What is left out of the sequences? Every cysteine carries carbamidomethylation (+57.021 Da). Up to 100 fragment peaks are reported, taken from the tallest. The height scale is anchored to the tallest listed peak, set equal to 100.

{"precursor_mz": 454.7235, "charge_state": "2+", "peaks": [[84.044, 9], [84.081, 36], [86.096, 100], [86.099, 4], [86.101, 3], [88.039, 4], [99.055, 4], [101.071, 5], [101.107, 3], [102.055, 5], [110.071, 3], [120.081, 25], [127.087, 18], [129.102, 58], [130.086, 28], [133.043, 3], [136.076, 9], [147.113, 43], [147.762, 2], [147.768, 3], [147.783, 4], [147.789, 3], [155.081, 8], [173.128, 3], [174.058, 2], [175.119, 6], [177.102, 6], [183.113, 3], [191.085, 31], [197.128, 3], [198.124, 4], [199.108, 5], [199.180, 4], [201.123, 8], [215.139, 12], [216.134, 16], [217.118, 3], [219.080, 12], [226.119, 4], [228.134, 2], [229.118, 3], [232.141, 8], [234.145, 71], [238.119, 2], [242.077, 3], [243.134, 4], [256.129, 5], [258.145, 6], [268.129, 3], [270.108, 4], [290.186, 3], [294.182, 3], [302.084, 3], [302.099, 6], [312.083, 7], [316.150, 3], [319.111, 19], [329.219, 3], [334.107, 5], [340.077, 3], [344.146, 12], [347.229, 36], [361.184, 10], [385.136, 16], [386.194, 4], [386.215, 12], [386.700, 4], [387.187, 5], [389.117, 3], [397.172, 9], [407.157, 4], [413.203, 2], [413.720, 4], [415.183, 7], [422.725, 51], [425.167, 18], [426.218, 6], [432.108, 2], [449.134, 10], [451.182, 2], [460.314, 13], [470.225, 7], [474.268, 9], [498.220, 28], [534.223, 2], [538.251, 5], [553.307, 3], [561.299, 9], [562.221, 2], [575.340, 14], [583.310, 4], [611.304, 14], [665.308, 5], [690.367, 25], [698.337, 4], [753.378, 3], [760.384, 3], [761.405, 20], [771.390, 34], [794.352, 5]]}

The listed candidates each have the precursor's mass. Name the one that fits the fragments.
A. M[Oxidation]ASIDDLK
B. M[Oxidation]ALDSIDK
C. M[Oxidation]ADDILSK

C

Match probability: 99%
Ion assignments:
| m/z | ion |
|---|---|
| 147.113 | y1 |
| 234.145 | y2 |
| 347.229 | y3 |
| 460.314 | y4 |
| 575.340 | y5 |
| 690.367 | y6 |
| 761.405 | y7 |
| 219.080 | b2 |
| 334.107 | b3 |
| 449.134 | b4 |
| 562.221 | b5 |
| 129.102 | y1-H2O |
| 130.086 | y1-NH3 |
| 216.134 | y2-H2O |
| 217.118 | y2-NH3 |
| 329.219 | y3-H2O |
| 155.081 | b2-CH4SO |
| 270.108 | b3-CH4SO |
| 385.136 | b4-CH4SO |
| 498.220 | b5-CH4SO |
| 611.304 | b6-CH4SO |
| 698.337 | b7-CH4SO |
| 191.085 | a2 |
| 534.223 | a5 |
| 422.725 | parent-CH4SO++ |
| 302.099 | ADD internal |
| 344.146 | DDI internal |
| 415.183 | ADDI internal |
| 84.081 | immonium K-NH3 |
| 86.096 | immonium L/I |
| 88.039 | immonium D |
| 101.107 | immonium K |